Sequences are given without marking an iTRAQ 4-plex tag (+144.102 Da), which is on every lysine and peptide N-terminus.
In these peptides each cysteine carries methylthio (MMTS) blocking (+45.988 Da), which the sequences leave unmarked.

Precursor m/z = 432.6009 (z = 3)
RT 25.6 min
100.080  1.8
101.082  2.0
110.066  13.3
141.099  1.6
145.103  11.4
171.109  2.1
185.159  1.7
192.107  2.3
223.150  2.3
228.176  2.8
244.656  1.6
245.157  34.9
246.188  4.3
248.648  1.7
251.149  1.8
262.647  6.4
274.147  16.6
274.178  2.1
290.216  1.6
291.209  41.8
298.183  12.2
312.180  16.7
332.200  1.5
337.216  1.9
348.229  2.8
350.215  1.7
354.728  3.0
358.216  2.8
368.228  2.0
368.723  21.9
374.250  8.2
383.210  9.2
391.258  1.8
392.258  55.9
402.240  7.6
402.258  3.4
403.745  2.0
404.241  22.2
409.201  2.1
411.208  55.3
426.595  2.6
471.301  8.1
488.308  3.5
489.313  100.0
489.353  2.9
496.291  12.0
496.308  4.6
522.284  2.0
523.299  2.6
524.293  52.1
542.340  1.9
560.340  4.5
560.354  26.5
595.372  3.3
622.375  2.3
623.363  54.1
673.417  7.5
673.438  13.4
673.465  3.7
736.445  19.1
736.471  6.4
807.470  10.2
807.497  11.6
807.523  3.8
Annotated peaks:
291.209,y(1) +K
392.258,y(2) +T
489.313,y(3) +P
245.157,y(3)²⁺
560.354,y(4) +A
673.438,y(5) +L
337.216,y(5)²⁺
274.147,b(1) +E
411.208,b(2) +H
524.293,b(3) +L
262.647,b(3)²⁺
623.363,b(4) +V
312.180,b(4)²⁺
736.445,b(5) +L
368.723,b(5)²⁺
807.497,b(6) +A
404.241,b(6)²⁺
374.250,y(2)-H2O
471.301,y(3)-H2O
542.340,y(4)-H2O
383.210,a(2)
496.308,a(3)
426.595,prec-H2O³⁺
251.149,HL internal
350.215,HLV internal
Top candidate: EHLVLAPTK
Assignment confidence: confident, 99%
Alternative assignments: -
Molecular formula: C54[13C]6H102N14[15N]2O15
Monoisotopic mass: 1294.7853 Da
Bond coverage: 8 of 8
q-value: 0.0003
Neutral mass: 1294.781 Da
Stretches of unproven order: none

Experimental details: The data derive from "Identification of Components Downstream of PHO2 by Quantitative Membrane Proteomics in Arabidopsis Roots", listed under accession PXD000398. The sample comes from Arabidopsis thaliana. Sample details: material: root; fraction: SCX fraction 48. Enzyme used for proteolysis: trypsin. The spectra were recorded on TripleTOF 5600.